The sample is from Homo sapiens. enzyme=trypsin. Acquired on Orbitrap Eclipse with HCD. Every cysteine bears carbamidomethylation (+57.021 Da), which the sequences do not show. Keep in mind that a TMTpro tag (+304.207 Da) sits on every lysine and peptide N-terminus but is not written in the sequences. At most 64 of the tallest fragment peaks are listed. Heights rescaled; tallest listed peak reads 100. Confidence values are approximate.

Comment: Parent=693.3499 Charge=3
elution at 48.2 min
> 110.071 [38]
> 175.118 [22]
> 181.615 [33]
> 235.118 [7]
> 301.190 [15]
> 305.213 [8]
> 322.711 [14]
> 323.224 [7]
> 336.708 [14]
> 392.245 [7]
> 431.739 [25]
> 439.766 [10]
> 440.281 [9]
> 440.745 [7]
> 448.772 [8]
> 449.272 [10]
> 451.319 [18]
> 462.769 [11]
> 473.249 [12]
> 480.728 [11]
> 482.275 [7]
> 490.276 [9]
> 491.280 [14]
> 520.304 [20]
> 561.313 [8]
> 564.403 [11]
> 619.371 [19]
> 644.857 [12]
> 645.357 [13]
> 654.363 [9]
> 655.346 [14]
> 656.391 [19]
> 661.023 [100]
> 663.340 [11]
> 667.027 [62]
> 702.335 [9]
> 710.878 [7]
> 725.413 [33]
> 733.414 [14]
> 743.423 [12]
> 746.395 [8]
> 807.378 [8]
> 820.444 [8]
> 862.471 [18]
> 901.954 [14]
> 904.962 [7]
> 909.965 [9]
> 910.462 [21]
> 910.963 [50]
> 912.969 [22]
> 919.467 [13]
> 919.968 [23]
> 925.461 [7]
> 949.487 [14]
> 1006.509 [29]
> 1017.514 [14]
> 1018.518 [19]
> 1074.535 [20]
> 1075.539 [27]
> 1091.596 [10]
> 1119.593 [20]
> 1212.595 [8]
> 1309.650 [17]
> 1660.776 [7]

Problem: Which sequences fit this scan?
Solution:
1) RAS[+79.9663]APHGPLDMAPFAR | almost certain, 99%

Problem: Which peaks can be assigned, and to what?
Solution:
m/z 110.071: immonium H
m/z 175.118: y1
m/z 301.190: b3-H3PO4++
m/z 305.213: intact tag
m/z 336.708: b4-H3PO4++
m/z 473.249: y4-NH3
m/z 482.275: b7-H3PO4++
m/z 490.276: y4
m/z 561.313: y5
m/z 644.857: b10-H3PO4++
m/z 645.357: b10-H3PO4++ isotope
m/z 807.378: y7
m/z 1017.514: y9
m/z 1074.535: y10
m/z 1075.539: y10 isotope